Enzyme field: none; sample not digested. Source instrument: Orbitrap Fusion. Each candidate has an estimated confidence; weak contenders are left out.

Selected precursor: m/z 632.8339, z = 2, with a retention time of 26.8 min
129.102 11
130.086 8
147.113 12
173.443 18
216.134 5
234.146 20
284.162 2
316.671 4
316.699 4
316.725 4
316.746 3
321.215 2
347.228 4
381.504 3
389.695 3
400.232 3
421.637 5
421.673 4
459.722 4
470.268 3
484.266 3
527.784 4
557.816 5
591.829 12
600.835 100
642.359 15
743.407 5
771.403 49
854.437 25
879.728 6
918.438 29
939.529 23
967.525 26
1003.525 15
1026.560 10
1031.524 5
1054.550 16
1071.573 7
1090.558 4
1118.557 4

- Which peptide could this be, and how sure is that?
  ATARIEEM[+15.9949]LSK, very strong

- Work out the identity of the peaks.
  129.102 -> y1-H2O+; 130.086 -> y1-NH3+; 147.113 -> y1+; 216.134 -> a3+; 234.146 -> y2+; 347.228 -> y3+; 400.232 -> b4+; 459.722 -> b8++; 600.835 -> precursor-CH4SO++; 642.359 -> b6+; 743.407 -> a7+; 771.403 -> b7+; 854.437 -> b8-CH4SO+; 918.438 -> b8+; 967.525 -> b9-CH4SO+; 1003.525 -> y8-H2O+; 1031.524 -> b9+; 1054.550 -> b10-CH4SO+; 1090.558 -> a10+; 1118.557 -> b10+

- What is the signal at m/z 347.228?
  Peak at m/z 347.228, assigned y3+: the last 3 residues (LSK), charge 1+.

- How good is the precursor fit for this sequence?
  Theoretical m/z = 632.8319, thus error = +3.1 ppm.